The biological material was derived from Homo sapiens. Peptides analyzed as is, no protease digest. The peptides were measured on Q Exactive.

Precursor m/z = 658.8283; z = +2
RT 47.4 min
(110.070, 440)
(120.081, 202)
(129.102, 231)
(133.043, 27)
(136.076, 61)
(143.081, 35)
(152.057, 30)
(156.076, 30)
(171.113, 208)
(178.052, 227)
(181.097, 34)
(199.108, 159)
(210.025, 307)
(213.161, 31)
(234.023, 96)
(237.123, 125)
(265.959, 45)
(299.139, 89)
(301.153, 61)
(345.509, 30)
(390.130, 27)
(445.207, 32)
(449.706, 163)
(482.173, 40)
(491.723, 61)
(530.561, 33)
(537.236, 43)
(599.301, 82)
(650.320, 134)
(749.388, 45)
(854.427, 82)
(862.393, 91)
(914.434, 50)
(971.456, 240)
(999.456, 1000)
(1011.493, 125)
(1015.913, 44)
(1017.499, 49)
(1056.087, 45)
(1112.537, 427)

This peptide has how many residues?
Peptide length = 12 residues.

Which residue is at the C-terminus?
It is serine (S).

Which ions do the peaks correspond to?
999.456 = b9, 110.070 = imm(H), 1112.537 = b10, 971.456 = a9, 171.113 = a2, 199.108 = b2, 650.320 = p-NH3++, 862.393 = b8, 599.301 = y11-H2O++, 136.076 = imm(Y), 1017.499 = y9, 181.097 = b2-H2O, 445.207 = b4-H2O, 213.161 = internal-LV

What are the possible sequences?
TPTYGDLNHLVS, probability 98%